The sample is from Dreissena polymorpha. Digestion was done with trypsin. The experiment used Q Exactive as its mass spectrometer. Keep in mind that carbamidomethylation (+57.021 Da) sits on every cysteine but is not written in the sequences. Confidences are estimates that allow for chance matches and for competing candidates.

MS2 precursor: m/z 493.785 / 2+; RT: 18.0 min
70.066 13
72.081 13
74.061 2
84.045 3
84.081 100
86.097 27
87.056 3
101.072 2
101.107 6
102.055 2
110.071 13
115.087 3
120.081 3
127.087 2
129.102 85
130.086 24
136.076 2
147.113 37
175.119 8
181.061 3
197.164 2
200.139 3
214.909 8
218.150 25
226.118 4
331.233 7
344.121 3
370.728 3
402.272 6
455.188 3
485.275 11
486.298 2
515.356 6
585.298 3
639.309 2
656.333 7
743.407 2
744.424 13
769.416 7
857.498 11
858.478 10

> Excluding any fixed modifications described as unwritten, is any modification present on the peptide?
No modifications to list.

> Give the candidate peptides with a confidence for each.
KNNDIALAK
Probability: 99%

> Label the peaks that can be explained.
{"K-NH3 immonium": 84.081, "L/I immonium": 86.097, "N immonium": 87.056, "a1": 101.107, "y1-H2O": 129.102, "y1-NH3": 130.086, "y1": 147.113, "y2-H2O": 200.139, "y2": 218.150, "b2-NH3": 226.118, "y3": 331.233, "internal NND": 344.121, "y4": 402.272, "b4-NH3": 455.188, "prec-NH3++": 485.275, "y5": 515.356, "b5": 585.298, "b6-NH3": 639.309, "b6": 656.333, "y7": 744.424, "b7": 769.416}

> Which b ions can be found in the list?
b5, b6 and b7.

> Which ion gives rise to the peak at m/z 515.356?
You are looking at y5 at m/z 515.356, which corresponds to the last 5 residues (IALAK), charge 1+.

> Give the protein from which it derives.
C2 domain-containing protein (DPMN_030489, A0A9D4M0X9), residues 232 to 240.